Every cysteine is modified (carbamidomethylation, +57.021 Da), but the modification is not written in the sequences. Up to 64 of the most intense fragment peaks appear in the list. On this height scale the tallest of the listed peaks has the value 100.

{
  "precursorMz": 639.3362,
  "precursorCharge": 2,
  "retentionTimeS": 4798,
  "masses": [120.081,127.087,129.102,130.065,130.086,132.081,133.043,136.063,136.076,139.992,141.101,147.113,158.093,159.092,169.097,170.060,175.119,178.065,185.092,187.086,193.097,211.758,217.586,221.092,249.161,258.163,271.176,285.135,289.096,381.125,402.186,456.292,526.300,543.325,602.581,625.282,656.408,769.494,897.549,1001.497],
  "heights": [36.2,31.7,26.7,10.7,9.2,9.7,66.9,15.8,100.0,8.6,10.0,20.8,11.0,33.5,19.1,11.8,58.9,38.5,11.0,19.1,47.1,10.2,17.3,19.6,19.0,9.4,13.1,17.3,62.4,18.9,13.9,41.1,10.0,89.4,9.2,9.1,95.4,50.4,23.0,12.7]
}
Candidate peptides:
#1 GYCQLLSPAIR (secure)
Elemental formula: C56H92N16O16S; Monoisotopic mass: 1276.6598 Da; Mass error: -1.5 ppm; Intensity explained: 66%; Bonds covered: 7 of 10; Taxon: Proteus mirabilis; Order not shown by the fragments: G1-Y2, P8-I10
Identified fragments: {"175.119": "y1", "456.292": "y4", "543.325": "y5", "656.408": "y6", "769.494": "y7", "897.549": "y8", "221.092": "b2", "381.125": "b3", "158.093": "y1-17", "271.176": "y2-17", "526.300": "y5-17", "193.097": "a2", "141.101": "int(PA-28)", "169.097": "int(PA)", "185.092": "int(SP)", "289.096": "int(CQ)", "133.043": "immonium C(cam)", "136.076": "immonium Y"}

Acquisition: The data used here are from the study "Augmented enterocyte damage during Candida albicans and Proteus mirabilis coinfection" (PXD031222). Species listed for the study: Candida albicans and Proteus mirabilis HI4320. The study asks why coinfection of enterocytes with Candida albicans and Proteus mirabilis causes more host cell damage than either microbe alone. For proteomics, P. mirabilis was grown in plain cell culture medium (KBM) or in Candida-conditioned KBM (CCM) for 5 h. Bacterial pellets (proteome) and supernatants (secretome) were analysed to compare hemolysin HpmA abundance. The digest was prepared with trypsin. The instrument used was Q Exactive HF.